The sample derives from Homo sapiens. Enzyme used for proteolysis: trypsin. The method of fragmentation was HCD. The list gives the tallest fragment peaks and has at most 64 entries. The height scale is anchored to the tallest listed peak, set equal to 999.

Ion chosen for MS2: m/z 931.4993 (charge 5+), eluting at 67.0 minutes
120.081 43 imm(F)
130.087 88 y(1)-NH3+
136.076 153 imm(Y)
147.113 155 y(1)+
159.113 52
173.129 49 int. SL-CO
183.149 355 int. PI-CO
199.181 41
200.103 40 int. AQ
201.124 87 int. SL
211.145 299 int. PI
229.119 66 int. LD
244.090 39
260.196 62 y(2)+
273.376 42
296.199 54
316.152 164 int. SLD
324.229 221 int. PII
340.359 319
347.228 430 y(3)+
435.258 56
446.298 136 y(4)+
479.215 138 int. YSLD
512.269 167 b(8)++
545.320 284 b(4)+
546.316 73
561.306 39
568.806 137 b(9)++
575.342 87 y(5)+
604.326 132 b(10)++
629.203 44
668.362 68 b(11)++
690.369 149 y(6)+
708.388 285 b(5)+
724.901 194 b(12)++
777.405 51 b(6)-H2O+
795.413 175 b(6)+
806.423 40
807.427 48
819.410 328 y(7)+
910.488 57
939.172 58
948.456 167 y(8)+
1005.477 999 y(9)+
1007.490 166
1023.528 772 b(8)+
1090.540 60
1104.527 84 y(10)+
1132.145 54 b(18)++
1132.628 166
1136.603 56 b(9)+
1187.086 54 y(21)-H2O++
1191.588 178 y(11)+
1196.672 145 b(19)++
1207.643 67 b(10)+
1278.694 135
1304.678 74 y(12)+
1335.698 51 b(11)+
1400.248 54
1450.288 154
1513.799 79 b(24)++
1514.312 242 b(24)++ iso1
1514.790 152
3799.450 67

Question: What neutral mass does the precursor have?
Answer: 4652.460 Da, from (m/z − 1.00728) × 5.

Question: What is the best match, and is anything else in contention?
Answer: RQFIYSLDLAQLFIWVLREYNEVEPIILSVGEEDEVSIK (confident, 99%)

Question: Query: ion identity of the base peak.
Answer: The peak at m/z 1005.477 comes from y(9)+, that is, the last 9 residues (GEEDEVSIK), charge 1+.

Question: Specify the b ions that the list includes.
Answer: b4, b5, b6, b8, b9, b10, b11, b12, b18, b19 and b24.

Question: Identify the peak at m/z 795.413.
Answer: Identity of m/z 795.413: b(6)+ - the first 6 residues (RQFIYS), charge 1+.

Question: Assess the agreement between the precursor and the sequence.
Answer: Calc. m/z 931.4956, error +3.9 ppm.